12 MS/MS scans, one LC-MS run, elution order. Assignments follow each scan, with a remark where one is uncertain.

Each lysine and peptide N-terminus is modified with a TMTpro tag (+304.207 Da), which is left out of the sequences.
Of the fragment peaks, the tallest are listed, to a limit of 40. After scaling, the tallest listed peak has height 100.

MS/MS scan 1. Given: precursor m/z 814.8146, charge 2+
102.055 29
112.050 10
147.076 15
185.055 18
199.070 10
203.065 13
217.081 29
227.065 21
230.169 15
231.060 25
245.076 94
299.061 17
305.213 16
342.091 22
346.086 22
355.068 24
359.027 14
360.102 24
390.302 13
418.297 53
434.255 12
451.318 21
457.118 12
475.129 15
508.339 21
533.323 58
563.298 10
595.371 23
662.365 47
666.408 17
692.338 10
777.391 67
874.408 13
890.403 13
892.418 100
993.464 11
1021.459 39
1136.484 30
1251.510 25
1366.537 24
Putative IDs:
1. LDEDDEDDDED	99%
Matched intensity: 68% | Cleavages seen: 9 of 10
What each peak is: 102.055 is E immonium | 203.065 is DD-CO internal | 231.060 is DD internal | 245.076 is y2-H2O | 305.213 is whole tag | 346.086 is DDD internal | 360.102 is y3-H2O | 390.302 is a1 | 418.297 is b1 | 475.129 is y4-H2O | 533.323 is b2 | 662.365 is b3 | 777.391 is b4 | 874.408 is b5-H2O | 892.418 is b5 | 993.464 is a6 | 1021.459 is b6 | 1136.484 is b7 | 1251.510 is b8 | 1366.537 is b9

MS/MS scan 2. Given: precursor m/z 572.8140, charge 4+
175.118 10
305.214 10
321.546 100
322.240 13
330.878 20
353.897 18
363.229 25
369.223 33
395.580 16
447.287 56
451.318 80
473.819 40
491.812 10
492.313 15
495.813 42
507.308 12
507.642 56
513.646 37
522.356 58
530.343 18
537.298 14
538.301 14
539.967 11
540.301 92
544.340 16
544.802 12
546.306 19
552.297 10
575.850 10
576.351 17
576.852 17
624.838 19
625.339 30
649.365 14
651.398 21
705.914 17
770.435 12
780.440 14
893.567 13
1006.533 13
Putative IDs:
1. SKS[Phospho]PPPPEEEAK	80%
2. S[Phospho]KSPPPPEEEAK	15%
Positional isomers that this scan does not fully resolve.
What each peak is (first sequence): 305.214 is whole tag | 447.287 is b3-H3PO4(2+) | 451.318 is y1 | 495.813 is b4-H3PO4(2+) | 522.356 is y2 | 544.340 is b5-H3PO4(2+) | 544.802 is b4(2+) | 552.297 is y7(2+) | 651.398 is y3 | 705.914 is b8-H3PO4(2+) | 770.435 is b9-H3PO4(2+) | 780.440 is y4 | 893.567 is b3-H3PO4 | 1006.533 is y6

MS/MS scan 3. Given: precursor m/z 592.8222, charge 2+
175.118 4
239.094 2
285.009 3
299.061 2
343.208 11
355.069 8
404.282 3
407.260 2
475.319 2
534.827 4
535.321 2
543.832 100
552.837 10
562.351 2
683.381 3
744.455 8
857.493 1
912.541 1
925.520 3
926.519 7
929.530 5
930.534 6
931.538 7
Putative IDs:
1. VASLS[Phospho]PAR	95%
Matched intensity: 68% | Cleavages seen: 5 of 7
What each peak is: 175.118 is y1 | 343.208 is y3 | 404.282 is b1 | 475.319 is b2 | 543.832 is parent-H3PO4(2+) | 562.351 is b3 | 683.381 is y7-H3PO4 | 744.455 is b5-H3PO4 | 912.541 is b7-H3PO4

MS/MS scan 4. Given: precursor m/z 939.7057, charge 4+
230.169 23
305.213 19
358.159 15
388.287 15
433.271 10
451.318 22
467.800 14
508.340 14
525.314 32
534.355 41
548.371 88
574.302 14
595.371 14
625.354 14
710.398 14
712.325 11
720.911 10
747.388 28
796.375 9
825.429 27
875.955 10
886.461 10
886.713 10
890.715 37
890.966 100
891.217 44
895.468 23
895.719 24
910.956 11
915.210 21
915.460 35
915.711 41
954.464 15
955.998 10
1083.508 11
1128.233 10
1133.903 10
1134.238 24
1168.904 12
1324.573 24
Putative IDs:
1. QKS[Phospho]DAEEDGVTGS[Phospho]QDEEDSKPK	95%
Matched intensity: 50% | Cleavages seen: 8 of 21
What each peak is: 305.213 is whole tag | 433.271 is b1 | 451.318 is y1 | 467.800 is b3-H3PO4(2+) | 525.314 is b4-H3PO4(2+) | 534.355 is y4(2+) | 548.371 is y2 | 574.302 is b4(2+) | 625.354 is b6-H3PO4(2+) | 720.911 is y7(2+) | 747.388 is b8-H3PO4(2+) | 796.375 is b8(2+) | 825.429 is b10-H3PO4(2+) | 875.955 is b11-H3PO4(2+) | 915.210 is parent-H3PO4(4+) | 915.460 is parent-H3PO4(4+) iso1 | 915.711 is parent-H3PO4(4+) iso2 | 954.464 is y11(2+) | 955.998 is y12-H3PO4(2+)

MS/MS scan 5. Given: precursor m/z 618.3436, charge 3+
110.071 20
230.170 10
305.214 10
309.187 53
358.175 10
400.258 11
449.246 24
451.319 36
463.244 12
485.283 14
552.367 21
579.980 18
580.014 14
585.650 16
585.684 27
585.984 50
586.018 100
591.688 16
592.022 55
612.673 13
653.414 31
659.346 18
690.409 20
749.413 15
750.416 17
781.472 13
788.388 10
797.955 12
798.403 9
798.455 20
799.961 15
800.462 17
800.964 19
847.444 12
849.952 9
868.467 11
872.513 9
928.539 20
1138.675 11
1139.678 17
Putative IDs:
1. RSS[Phospho]PIFQTTK	90%
2. RS[Phospho]SPIFQTTK	10%
Positional isomers that this scan does not fully resolve.
Matched intensity: 31% | Cleavages seen: 6 of 9
What each peak is (first sequence): 305.214 is whole tag | 309.187 is b3-H3PO4(2+) | 358.175 is b3(2+) | 451.319 is y1 | 463.244 is b5(2+) | 552.367 is y2 | 585.684 is parent-H3PO4(3+) | 612.673 is parent-NH3(3+) | 653.414 is y3 | 781.472 is y4 | 928.539 is y5 | 1138.675 is y7

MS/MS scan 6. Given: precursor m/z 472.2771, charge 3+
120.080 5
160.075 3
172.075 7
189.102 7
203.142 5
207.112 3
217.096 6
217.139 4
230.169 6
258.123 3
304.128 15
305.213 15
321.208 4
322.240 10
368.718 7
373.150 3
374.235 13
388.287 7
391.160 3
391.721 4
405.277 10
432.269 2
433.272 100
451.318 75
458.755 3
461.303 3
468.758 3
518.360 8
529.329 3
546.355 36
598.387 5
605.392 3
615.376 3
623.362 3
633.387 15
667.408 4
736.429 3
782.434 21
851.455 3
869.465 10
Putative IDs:
1. QLSDS[Dehydrated]FK	85%
Matched intensity: 75% | Cleavages seen: 6 of 6
What each peak is: 120.080 is F immonium | 189.102 is S[Dehydrated]F-CO internal | 217.096 is S[Dehydrated]F internal | 305.213 is whole tag | 391.721 is y4(2+) | 405.277 is a1 | 433.272 is b1 | 451.318 is y1 | 518.360 is a2 | 529.329 is b2-NH3 | 546.355 is b2 | 598.387 is y2 | 605.392 is a3 | 615.376 is b3-H2O | 633.387 is b3 | 667.408 is y3 | 782.434 is y4 | 851.455 is y5-H2O | 869.465 is y5

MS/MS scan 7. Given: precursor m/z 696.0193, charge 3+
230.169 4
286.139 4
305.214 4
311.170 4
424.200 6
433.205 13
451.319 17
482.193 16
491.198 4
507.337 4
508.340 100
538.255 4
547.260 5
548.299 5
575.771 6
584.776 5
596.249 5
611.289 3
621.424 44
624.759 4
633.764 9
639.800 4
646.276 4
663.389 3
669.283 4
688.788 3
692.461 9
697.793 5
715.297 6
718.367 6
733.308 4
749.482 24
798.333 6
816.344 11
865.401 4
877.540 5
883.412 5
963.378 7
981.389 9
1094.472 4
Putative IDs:
1. SS[Phospho]SSTM[Oxidation]LDGAGALGK	45%
2. S[Phospho]SSSTM[Oxidation]LDGAGALGK	40%
3. SSS[Phospho]STM[Oxidation]LDGAGALGK	10%
Positional isomers that this scan does not fully resolve.
What each peak is (first sequence): 286.139 is LDG internal | 305.214 is whole tag | 451.319 is y1 | 508.340 is y2 | 548.299 is b3-H3PO4 | 621.424 is y3 | 646.276 is b3 | 692.461 is y4 | 715.297 is b4-H2O | 733.308 is b4 | 749.482 is y5 | 816.344 is b5-H2O | 877.540 is y7 | 883.412 is b6-H3PO4 | 963.378 is b6-H2O | 981.389 is b6 | 1094.472 is b7

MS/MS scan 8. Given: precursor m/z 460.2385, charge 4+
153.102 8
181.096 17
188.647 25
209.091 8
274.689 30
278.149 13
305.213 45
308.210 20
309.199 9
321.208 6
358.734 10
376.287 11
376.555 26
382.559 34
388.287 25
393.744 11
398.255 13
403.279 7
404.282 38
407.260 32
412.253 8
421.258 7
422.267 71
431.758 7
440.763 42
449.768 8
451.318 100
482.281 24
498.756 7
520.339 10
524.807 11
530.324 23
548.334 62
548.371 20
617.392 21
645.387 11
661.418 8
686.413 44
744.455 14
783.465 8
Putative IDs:
1. VGSLT[Phospho]PPSS[Phospho]PK	98%
Matched intensity: 45% | Cleavages seen: 6 of 10
What each peak is: 274.689 is y2(2+) | 305.213 is whole tag | 309.199 is y3-H3PO4(2+) | 376.287 is a1 | 404.282 is b1 | 449.768 is y6-H3PO4(2+) | 451.318 is y1 | 498.756 is y6(2+) | 520.339 is a3 | 530.324 is b3-H2O | 548.334 is b3 | 548.371 is y2 | 617.392 is y3-H3PO4 | 661.418 is b4 | 744.455 is b5-H3PO4

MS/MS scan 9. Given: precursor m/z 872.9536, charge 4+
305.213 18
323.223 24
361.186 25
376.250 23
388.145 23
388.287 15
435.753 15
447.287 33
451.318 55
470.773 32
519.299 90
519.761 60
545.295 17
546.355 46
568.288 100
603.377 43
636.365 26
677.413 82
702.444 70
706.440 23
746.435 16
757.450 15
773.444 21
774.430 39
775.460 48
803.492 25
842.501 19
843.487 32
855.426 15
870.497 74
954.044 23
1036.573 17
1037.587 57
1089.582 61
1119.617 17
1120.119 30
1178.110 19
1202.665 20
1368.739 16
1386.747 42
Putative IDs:
1. AAVGVTGNDITT[Phospho]PPNKEPPPS[Phospho]PEK	80%
2. AAVGVTGNDIT[Phospho]TPPNKEPPPS[Phospho]PEK	15%
Positional isomers that this scan does not fully resolve.
What each peak is (first sequence): 305.213 is whole tag | 376.250 is b1 | 388.145 is TGND internal | 447.287 is b2 | 451.318 is y1 | 470.773 is y6-H3PO4(2+) | 519.299 is y7-H3PO4(2+) | 519.761 is y6(2+) | 546.355 is b3 | 568.288 is y7(2+) | 603.377 is b4 | 677.413 is y3 | 702.444 is b5 | 746.435 is y4-H3PO4 | 773.444 is PNKE internal | 803.492 is b6 | 842.501 is b7-H2O | 843.487 is y5-H3PO4 | 870.497 is PPNKE internal | 954.044 is y12-H3PO4(2+) | 1037.587 is y7-H3PO4 | 1089.582 is b9 | 1202.665 is b10 | 1386.747 is b12-H3PO4

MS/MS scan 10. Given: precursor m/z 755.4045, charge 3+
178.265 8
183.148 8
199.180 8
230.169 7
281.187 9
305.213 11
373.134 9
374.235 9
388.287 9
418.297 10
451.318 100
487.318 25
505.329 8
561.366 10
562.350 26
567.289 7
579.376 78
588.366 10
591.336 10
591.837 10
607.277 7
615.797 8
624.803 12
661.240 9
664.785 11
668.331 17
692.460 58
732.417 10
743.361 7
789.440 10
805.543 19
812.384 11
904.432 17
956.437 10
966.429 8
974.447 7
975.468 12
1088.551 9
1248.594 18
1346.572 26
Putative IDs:
1. S[Phospho]LTGSGSQEDLLLQK	90%
2. SLT[Phospho]GSGSQEDLLLQK	5%
Positional isomers that this scan does not fully resolve.
Matched intensity: 72% | Cleavages seen: 7 of 14
What each peak is (first sequence): 305.213 is whole tag | 373.134 is QED internal | 451.318 is y1 | 487.318 is b2-H3PO4 | 561.366 is y2-H2O | 562.350 is y2-NH3 | 567.289 is b2-H2O | 579.376 is y2 | 588.366 is b3-H3PO4 | 668.331 is b3-H2O | 692.460 is y3 | 732.417 is b5-H3PO4 | 743.361 is b4 | 789.440 is b6-H3PO4 | 805.543 is y4 | 812.384 is b5-H2O | 956.437 is b7-H2O | 974.447 is b7 | 1248.594 is b10-H3PO4 | 1346.572 is b10

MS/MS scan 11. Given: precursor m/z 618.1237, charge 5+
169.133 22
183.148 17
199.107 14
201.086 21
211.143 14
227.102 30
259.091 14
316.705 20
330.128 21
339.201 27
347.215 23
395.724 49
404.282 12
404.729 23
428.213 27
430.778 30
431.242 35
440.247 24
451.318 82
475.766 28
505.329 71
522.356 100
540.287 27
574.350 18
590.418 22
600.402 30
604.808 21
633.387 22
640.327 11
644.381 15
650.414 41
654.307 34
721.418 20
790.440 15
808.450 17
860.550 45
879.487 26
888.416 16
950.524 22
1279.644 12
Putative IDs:
1. TVS[Phospho]FSAAEEAPVPEPSTAAPLQAK	90%
2. T[Phospho]VSFSAAEEAPVPEPSTAAPLQAK	5%
Positional isomers that this scan does not fully resolve.
Matched intensity: 65% | Cleavages seen: 6 of 23
What each peak is (first sequence): 183.148 is PL-CO internal | 199.107 is PE-CO internal | 201.086 is AE internal | 211.143 is PL internal | 227.102 is PE internal | 259.091 is EE internal | 330.128 is AEE internal | 339.201 is PLQ internal | 428.213 is PSTAA internal | 430.778 is y5(2+) | 451.318 is y1 | 505.329 is b2 | 522.356 is y2 | 574.350 is b3-H3PO4 | 633.387 is y3-NH3 | 644.381 is y10(2+) | 650.414 is y3 | 721.418 is b4-H3PO4 | 808.450 is b5-H3PO4 | 860.550 is y5 | 879.487 is b6-H3PO4 | 888.416 is b5-H2O | 950.524 is b7-H3PO4 | 1279.644 is b10-H3PO4

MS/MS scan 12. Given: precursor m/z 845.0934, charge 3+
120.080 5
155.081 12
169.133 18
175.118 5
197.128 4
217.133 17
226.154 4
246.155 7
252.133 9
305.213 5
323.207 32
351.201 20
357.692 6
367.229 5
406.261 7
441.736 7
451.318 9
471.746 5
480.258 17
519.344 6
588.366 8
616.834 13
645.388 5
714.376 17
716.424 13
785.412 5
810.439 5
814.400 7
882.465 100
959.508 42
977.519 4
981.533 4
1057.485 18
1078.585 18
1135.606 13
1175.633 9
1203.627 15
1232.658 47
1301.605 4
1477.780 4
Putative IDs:
1. TLS[Phospho]GAQDPFPGPVPAPLEEAR	98%
Matched intensity: 80% | Cleavages seen: 13 of 20
What each peak is: 120.080 is F immonium | 155.081 is PG internal | 169.133 is PV-CO internal | 175.118 is y1 | 197.128 is PV internal | 246.155 is y2 | 252.133 is PGP internal | 305.213 is whole tag | 351.201 is PGPV internal | 357.692 is y6(2+) | 406.261 is b1 | 441.736 is y8(2+) | 519.344 is b2 | 588.366 is b3-H3PO4 | 616.834 is y12(2+) | 645.388 is b4-H3PO4 | 714.376 is y6 | 716.424 is b5-H3PO4 | 785.412 is y7 | 814.400 is b5 | 882.465 is y8 | 959.508 is b7-H3PO4 | 981.533 is y9 | 1057.485 is b7 | 1078.585 is y10 | 1135.606 is y11 | 1203.627 is b9-H3PO4 | 1232.658 is y12 | 1301.605 is b9

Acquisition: Phosphoproteomics runs (pSer/pThr/pTyr) of TMT-labelled multiplexed samples, acquired in several TMT batches, each fractionated before LC-MS. TMT-labelled peptides enriched for phosphopeptides (pS/pT/pY), fractionated, analysed by LC-MS with a 180 min gradient. Sample conditions: fraction: 1. Proteolysis: trypsin. MS/MS fragmentation: HCD.